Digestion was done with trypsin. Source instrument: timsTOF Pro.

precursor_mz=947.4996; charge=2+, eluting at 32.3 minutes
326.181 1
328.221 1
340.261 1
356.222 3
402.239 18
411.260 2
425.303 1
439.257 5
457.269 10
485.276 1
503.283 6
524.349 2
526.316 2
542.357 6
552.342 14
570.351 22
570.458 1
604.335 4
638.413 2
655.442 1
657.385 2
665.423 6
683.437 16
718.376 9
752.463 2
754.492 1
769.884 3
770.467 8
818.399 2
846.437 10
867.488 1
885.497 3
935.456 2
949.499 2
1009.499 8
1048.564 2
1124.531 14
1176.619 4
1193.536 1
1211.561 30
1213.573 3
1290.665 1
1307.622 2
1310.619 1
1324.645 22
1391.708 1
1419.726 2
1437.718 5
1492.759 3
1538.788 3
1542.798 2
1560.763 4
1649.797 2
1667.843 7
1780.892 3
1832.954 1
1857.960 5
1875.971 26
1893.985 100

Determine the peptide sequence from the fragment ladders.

At charge 2+, a precursor m/z of 947.4996 gives a neutral mass of 1892.985 Da.

Take water plus a proton (19.018) as the start and read the y series from the C-terminus:
y? 402.239: +383.221 = unidentified residues
y? 503.283: +101.044 = T
y? 604.335: +101.052 = T
y? 718.376: +114.041 = N
y? 846.437: +128.061 = Q
y? 1009.499: +163.062 = Y
y? 1124.531: +115.032 = D
y? 1211.561: +87.030 = S
y? 1324.645: +113.084 = L/I
y? 1437.718: +113.073 = L/I
y? 1780.892: +343.174 = unidentified residues
Going from the last y ion to the whole peptide (MH+): 113.10 = L/I

b ladder from the N-terminus, baseline proton = 1.007:
b? 356.222: +355.215 = unidentified residues
b? 457.269: +101.047 = T
b? 570.351: +113.082 = L/I
b? 683.437: +113.086 = L/I
b? 770.467: +87.030 = S
b? 885.497: +115.030 = D
b? 1048.564: +163.067 = Y
b? 1176.619: +128.055 = Q
b? 1290.665: +114.046 = N
b? 1391.708: +101.043 = T
b? 1492.759: +101.051 = T
Subtract the last b ion from the whole peptide (MH+, less water): 383.22 = unidentified residues

Given the precursor mass, the b ion at 356.222 and the y ion at 1780.892 break bonds that are 242.11 apart: a gap that could be E + L/I, or N + Q

Result: L[gap 242.11]TLLSDYQNTT[gap 383.221], incomplete where a mass is shown. Each L may be isoleucine.

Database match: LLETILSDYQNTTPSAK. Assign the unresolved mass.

- LE: calculated 242.127, observed 242.11
- PSAK: calculated 383.217, observed 383.221
Whole peptide: calculated 1892.973 Da, measured 1892.985.

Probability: 99%
Marked peaks:
m/z 328.221: a(3)
m/z 356.222: b(3)
m/z 402.239: y(4)
m/z 439.257: b(4)-H2O
m/z 457.269: b(4)
m/z 485.276: y(5)-H2O
m/z 503.283: y(5)
m/z 542.357: a(5)
m/z 552.342: b(5)-H2O
m/z 570.351: b(5)
m/z 604.335: y(6)
m/z 655.442: a(6)
m/z 665.423: b(6)-H2O
m/z 683.437: b(6)
m/z 718.376: y(7)
m/z 752.463: b(7)-H2O
m/z 769.884: y(14)++
m/z 770.467: b(7)
m/z 846.437: y(8)
m/z 867.488: b(8)-H2O
m/z 885.497: b(8)
m/z 1009.499: y(9)
m/z 1048.564: b(9)
m/z 1124.531: y(10)
m/z 1176.619: b(10)
m/z 1193.536: y(11)-H2O
m/z 1211.561: y(11)
m/z 1290.665: b(11)
m/z 1307.622: y(12)-NH3
m/z 1324.645: y(12)
m/z 1391.708: b(12)
m/z 1419.726: y(13)-H2O
m/z 1437.718: y(13)
m/z 1492.759: b(13)
m/z 1538.788: y(14)
m/z 1649.797: y(15)-H2O
m/z 1667.843: y(15)
m/z 1780.892: y(16)
m/z 1893.985: precursor